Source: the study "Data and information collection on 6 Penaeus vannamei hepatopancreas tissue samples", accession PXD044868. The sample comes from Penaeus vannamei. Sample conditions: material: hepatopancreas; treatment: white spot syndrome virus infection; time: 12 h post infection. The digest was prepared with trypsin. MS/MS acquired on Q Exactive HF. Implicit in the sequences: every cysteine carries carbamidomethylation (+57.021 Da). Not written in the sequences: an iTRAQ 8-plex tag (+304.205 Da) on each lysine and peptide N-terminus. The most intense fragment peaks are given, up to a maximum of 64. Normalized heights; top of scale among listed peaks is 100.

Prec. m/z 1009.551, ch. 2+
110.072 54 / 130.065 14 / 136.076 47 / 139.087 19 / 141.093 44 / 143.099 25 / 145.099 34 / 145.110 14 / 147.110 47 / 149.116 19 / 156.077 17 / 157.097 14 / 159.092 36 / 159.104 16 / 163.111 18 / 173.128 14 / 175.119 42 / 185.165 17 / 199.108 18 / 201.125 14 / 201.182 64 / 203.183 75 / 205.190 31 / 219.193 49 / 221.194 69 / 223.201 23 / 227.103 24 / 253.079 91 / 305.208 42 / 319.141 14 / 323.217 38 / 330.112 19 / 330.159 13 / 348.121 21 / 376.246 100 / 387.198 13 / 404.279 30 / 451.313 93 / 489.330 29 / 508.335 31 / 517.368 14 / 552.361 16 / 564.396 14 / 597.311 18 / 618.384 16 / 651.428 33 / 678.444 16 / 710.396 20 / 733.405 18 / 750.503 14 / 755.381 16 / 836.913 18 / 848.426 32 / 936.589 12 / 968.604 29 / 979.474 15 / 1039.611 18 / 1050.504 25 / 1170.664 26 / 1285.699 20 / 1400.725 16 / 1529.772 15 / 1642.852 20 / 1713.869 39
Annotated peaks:
mz,ion
175.119,y_1
376.246,b_1
489.330,b_2
618.384,b_3
733.405,b_4
848.426,b_5
968.604,y_9
979.474,b_6
1039.611,y_10
1050.504,b_7
1170.664,y_11
1285.699,y_12
1400.725,y_13
1529.772,y_14
1642.852,y_15
Peptide call: ALEDDMAPVVIVATNR (0.99)
Mods: only the fixed ones; Elemental formula: C80[13C]7H148N23[15N]O28S; Calculated monoisotopic mass: 2017.0821 Da; Matched intensity: 22%; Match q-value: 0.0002; Neutral mass: 2017.087 Da; Stretches of unproven order: P8-N15